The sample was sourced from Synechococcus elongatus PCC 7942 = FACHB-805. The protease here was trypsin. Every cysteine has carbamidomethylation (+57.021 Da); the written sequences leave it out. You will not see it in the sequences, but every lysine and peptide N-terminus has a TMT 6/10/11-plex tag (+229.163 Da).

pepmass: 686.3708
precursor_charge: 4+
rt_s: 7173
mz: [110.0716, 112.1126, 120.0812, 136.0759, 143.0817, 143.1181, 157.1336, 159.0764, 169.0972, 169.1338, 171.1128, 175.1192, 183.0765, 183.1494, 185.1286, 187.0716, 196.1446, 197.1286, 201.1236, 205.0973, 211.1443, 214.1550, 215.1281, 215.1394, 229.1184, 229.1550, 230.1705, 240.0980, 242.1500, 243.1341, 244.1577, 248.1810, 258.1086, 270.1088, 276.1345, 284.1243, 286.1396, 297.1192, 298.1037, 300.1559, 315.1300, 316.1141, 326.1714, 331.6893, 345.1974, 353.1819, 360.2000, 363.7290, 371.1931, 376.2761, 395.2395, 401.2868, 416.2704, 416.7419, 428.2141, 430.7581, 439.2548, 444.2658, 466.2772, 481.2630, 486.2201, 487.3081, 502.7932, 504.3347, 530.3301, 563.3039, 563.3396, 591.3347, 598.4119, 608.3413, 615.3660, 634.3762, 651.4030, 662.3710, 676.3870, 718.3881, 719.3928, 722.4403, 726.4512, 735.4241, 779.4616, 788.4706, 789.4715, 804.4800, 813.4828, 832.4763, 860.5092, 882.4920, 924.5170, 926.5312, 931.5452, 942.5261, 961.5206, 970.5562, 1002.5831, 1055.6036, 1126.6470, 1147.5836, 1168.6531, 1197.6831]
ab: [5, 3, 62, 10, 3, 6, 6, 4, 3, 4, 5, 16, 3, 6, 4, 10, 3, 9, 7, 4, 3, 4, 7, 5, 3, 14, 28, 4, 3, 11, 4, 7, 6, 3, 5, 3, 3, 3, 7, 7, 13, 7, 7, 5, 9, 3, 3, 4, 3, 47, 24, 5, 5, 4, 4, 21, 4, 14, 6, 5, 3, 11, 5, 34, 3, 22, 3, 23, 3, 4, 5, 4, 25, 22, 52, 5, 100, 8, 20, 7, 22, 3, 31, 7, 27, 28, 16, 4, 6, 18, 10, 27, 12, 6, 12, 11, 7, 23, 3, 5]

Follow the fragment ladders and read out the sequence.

Precursor record: m/z 686.3708 | charge 4+ | neutral mass 2741.454 Da.

Series: y; read from: C-terminus; start: water plus a proton (19.018):
y1 376.2761: +357.2583 = K(+229.16)
y2 504.3347: +128.0586 = Q
y3 651.4030: +147.0683 = F
y4 722.4403: +71.0373 = A
y5 779.4616: +57.0213 = G
y6 926.5312: +147.0696 = F
y8 1168.6531: +242.1219 = a gap, perhaps E + L/I
Difference between MH+ and the last y ion: 1573.81 = a gap, not read here

b fragments, read from the N-terminus, starting with one proton (1.007):
b1 345.1974: +344.1901 = D with the terminal +229.16
b2 444.2658: +99.0684 = V
b3 591.3347: +147.0689 = F
b4 662.3710: +71.0363 = A
b5 719.3928: +57.0218 = G
b6 832.4763: +113.0835 = L/I
b7 961.5206: +129.0443 = E
b(n) 1147.5836: +186.0630 = a gap, perhaps W, or A + D, or E + G

b 1147.5836 plus y 1168.6531 differs from the neutral mass plus two protons by 427.23 = a gap, not read here

The steps fix DVFAGLE<186.0630><427.23><242.1219>FGAFQK, where a mass stands for residues that they leave open. I and L are not distinguished.

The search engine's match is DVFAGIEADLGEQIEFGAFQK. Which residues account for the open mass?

The gap of 186.0630 is AD, calculated 186.064.
The gap of 427.23 is LGEQ, calculated 427.207.
The gap of 242.1219 is IE, calculated 242.127.
Peptide mass: 2741.432 Da (calculated).

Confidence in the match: 99%
Peaks accounted for: 376.2761 y1, 504.3347 y2, 651.4030 y3, 722.4403 y4, 779.4616 y5, 926.5312 y6, 1168.6531 y8, 345.1974 b1, 444.2658 b2, 591.3347 b3, 662.3710 b4, 719.3928 b5, 832.4763 b6, 961.5206 b7, 1147.5836 b9, 487.3081 y2-NH3, 244.1577 y2-NH3++, 634.3762 y3-NH3, 416.2704 a2, 563.3396 a3, 804.4800 a6, 143.1181 GI-CO internal, 159.0764 AD-CO internal, 171.1128 GI internal, 187.0716 AD internal, 201.1236 DL-CO internal, 205.0973 FG internal, 214.1550 QI-CO internal, 215.1394 IE-CO internal, 229.1184 DL internal, 240.0980 EQ-H2O internal, 242.1500 QI internal, 243.1341 IE internal, 258.1086 EQ internal, 276.1345 FQ internal, 286.1396 DLG internal, 297.1192 GEQ-H2O internal, 298.1037 EAD-H2O internal, 300.1559 GIE internal, 315.1300 GEQ internal, 316.1141 EAD internal, 353.1819 EQI-H2O internal, 371.1931 EQI internal, 428.2141 LGEQ internal, 120.0812 F immonium, 230.1705 intact tag